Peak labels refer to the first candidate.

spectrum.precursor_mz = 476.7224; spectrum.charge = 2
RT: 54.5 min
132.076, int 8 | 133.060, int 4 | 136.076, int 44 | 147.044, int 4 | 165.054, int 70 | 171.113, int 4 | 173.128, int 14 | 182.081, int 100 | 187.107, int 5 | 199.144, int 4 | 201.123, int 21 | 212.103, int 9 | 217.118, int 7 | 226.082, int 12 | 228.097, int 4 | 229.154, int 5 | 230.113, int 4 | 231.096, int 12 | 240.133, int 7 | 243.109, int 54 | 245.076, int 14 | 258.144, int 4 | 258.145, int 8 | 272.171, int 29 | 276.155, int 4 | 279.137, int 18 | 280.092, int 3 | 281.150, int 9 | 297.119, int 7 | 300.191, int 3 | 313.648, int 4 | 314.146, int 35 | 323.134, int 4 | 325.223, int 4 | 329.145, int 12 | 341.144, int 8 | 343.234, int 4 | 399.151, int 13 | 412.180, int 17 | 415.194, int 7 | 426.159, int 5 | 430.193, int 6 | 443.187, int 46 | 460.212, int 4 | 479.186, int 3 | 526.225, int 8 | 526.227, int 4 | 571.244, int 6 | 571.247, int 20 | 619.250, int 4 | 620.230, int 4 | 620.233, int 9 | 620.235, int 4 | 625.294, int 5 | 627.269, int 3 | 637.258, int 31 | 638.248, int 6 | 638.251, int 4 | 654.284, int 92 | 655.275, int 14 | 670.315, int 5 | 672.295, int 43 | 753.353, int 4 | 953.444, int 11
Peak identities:
y(1) 182.081
y(2) 281.150
b(2) 243.109
b(3) 314.146
b(4) 443.187
b(5) 571.247
b(6) 672.295
b(2)-NH3 226.082
b(3)-NH3 297.119
b(4)-NH3 426.159
b(6)-H2O 654.284
b(7)-H2O 753.353
a(4) 415.194
int. TV-CO 173.128
int. TV 201.123
int. QT-H2O 212.103
int. QT 230.113
int. QAE 329.145
int. AEQT 430.193
immonium Y 136.076
Hits:
1. NQAEQTVY (almost certain)
Mods: none; Calculated monoisotopic mass: 951.4298 Da; Error: +0.5 ppm; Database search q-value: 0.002; Organism: Schaalia odontolytica; Precursor neutral mass: 951.430 Da; Stretches of unproven order: N1-Q2

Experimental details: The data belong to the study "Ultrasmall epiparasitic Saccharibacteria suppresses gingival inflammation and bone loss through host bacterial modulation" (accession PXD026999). The sample was sourced from Schaalia odontolytica. Conditions of this sample: material: cell wall; medium: brain heart infusion (BHI) broth; time: 24 h growth; extract: mutanolysin-released cell wall proteins. Proteins were cut into peptides with trypsin. The peptides were measured on Orbitrap Fusion.